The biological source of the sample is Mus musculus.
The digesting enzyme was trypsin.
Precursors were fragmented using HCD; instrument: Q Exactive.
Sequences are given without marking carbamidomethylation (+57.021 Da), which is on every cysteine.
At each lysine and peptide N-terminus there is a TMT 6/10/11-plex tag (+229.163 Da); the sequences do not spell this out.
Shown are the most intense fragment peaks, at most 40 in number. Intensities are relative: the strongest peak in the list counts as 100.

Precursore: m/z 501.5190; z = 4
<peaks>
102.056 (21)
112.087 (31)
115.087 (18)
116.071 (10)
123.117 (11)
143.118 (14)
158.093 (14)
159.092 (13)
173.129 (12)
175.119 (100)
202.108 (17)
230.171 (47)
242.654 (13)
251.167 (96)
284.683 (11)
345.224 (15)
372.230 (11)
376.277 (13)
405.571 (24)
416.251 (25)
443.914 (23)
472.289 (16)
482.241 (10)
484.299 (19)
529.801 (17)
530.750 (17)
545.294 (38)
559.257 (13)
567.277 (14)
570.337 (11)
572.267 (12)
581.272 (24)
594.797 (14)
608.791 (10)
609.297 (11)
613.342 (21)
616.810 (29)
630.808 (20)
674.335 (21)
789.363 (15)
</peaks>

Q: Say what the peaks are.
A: y1 (175.12) | y4^2 (251.17) | y6^2 (372.23) | y8^2 (472.29) | y9^2 (529.80) | y10^3 (405.57) | y11^3 (443.91) | b1 (416.25) | b2 (545.29) | b3 (674.34) | b4 (789.36) | b6^2 (530.75) | b7^2 (581.27) | b8^2 (630.81) | y1-NH3 (158.09) | y4-NH3 (484.30) | y4-NH3^2 (242.65) | y5-NH3 (613.34) | b7-H2O^2 (572.27) | immonium E (102.06) | immonium R-NH3 (112.09) | immonium W (159.09) | intact tag (230.17)

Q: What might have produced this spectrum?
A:
#1 WEEDRDTVIEGLRR (99%)